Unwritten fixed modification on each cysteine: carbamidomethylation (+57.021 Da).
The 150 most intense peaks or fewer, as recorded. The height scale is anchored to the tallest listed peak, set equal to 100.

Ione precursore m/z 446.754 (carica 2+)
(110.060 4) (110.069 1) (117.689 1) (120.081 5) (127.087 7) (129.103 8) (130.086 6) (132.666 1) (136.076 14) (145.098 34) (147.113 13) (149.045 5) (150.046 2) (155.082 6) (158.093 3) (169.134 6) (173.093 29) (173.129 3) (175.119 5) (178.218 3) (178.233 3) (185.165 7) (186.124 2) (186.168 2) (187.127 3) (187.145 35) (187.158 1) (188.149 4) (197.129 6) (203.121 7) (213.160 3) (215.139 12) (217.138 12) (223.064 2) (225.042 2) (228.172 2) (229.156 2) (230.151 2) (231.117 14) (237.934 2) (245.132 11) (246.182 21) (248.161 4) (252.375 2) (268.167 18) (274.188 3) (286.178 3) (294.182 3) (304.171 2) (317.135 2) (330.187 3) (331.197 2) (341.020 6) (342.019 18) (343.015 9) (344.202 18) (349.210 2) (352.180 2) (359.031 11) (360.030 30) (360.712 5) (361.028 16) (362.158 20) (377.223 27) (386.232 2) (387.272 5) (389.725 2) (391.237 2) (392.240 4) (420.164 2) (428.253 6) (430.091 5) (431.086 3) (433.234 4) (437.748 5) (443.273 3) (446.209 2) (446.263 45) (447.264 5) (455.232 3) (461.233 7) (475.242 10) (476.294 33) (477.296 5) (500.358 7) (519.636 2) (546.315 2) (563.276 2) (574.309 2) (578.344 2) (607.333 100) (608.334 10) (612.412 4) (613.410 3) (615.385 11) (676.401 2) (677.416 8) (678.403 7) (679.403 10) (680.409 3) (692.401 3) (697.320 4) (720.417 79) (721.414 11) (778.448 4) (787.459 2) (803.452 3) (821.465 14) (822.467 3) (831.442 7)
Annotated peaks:
  147.11 y1
  246.18 y2
  377.22 y3
  476.29 y4
  607.33 y5
  304.17 y5(2+)
  720.42 y6
  360.71 y6(2+)
  821.47 y7
  173.09 b2
  286.18 b3
  129.10 y1-18
  130.09 y1-17
  228.17 y2-18
  229.16 y2-17
  803.45 y7-18
  155.08 b2-18
  268.17 b3-18
  145.10 a2
  437.75 precursor-18(2+)
  187.15 internal TI-28
  197.13 internal TI-18
  203.12 internal MV-28
  215.14 internal TI
  217.14 internal IM-28
  231.12 internal MV
  245.13 internal IM
  330.19 internal VMV
  344.20 internal IMV
  362.16 internal MVM
  475.24 internal IMVM
  188.15 internal TI-28 iso1
  477.30 y4 iso1
  608.33 y5 iso1
  721.41 y6 iso1
  822.47 y7 iso1
Best match: ATIMVMVK - 99%
Modifications: none
Formula: C39H73N9O10S2
Calculated mass: 891.4922 Da
Matched intensity: 61%
From protein: Renin receptor (Atp6ap2, Q9CYN9)
Measured neutral mass: 891.493 Da

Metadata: The sample is from Mus musculus. Experimental condition: strain: MIN6; material: small extracellular vesicles from beta cells. Proteins were digested with trypsin. Run on Orbitrap Fusion Lumos, fragmented with HCD.